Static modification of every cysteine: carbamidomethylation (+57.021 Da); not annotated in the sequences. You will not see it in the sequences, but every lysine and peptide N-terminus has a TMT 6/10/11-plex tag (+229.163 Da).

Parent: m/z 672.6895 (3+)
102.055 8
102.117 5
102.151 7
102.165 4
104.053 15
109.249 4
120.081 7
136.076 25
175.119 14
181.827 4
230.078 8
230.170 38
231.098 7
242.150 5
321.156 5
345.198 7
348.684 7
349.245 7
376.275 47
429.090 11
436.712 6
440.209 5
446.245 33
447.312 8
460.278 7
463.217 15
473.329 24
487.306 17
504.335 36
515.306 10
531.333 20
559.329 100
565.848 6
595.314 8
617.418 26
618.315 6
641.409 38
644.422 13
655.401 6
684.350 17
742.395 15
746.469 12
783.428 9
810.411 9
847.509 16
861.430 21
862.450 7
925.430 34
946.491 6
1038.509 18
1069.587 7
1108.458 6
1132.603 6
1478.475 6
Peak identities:
| m/z | ion |
|---|---|
| 376.275 | y1 +K |
| 504.335 | y2 +Q |
| 617.418 | y3 +L |
| 746.469 | y4 +E |
| 847.509 | y5 +T |
| 595.314 | b3 +FM(+15.99)A |
| 810.411 | b5 +TN |
| 925.430 | b6 +D |
| 1038.509 | b7 +L |
| 487.306 | y2-NH3 |
| 460.278 | b2-CH4SO |
| 861.430 | b6-CH4SO |
| 349.245 | a1 |
| 102.055 | E immonium |
| 104.053 | M immonium |
| 120.081 | F immonium |
| 230.170 | whole tag |
Candidate: FM(+15.99)ATNDLMTELQK
Certainty: confident
Theoretical neutral mass: 2015.0473 Da; Precursor error: -0.3 ppm; Backbone bonds with an ion: 9 of 12; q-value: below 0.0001; Protein match: Cullin-associated NEDD8-dissociated protein 1 (Cand1, P97536); Protein positions: 24-36; Residues the ladder does not order: F1-A3, T4-N5

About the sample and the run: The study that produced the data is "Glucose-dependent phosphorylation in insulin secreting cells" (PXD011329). The sample is from Rattus norvegicus. Conditions of this sample: strain: INS-1E; material: cell lysate; medium: Krebs-Ringer bicarbonate HEPES buffer; multiplexed conditions: high glucose 16.7 mM and low glucose 2.5 mM at 5, 30 and 60 min. Protein cleavage by trypsin. The instrument in this experiment was LTQ Orbitrap Elite.